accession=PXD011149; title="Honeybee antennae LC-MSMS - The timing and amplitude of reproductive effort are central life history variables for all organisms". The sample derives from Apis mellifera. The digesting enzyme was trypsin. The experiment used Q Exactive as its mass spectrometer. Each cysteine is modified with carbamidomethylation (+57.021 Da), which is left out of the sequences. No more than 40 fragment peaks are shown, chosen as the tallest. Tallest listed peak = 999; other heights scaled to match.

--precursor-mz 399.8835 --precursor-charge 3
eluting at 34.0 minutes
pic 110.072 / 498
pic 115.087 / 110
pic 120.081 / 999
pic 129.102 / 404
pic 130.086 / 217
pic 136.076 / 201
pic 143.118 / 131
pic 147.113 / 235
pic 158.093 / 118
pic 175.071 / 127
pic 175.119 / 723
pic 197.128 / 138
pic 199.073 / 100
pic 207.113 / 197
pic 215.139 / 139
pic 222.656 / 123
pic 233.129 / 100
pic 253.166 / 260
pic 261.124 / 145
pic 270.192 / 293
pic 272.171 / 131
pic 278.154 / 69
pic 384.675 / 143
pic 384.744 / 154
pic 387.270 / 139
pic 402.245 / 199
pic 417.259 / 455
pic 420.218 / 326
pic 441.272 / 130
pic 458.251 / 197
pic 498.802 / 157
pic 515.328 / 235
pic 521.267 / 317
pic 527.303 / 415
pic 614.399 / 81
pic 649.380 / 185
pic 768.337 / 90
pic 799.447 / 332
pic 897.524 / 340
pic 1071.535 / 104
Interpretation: IRFPYTGSTR
How sure: 99%
Modified residues: none
Monoisotopic mass: 1196.6302 Da
Mass error: -1.3 ppm
Bond coverage: 5 of 9
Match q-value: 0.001
Protein match: Large ribosomal subunit protein eL14 (LOC409290, A0A7M7GQD8)
Residues: 62-71
Stretches of unproven order: I1-R2, P4-Y5, G7-T9
Peak labels:
y1+	175.119
y4+	420.218
y5+	521.267
b2+	270.192
b3+	417.259
y1-NH3+	158.093
b2-NH3+	253.166
imm F	120.081
imm Y	136.076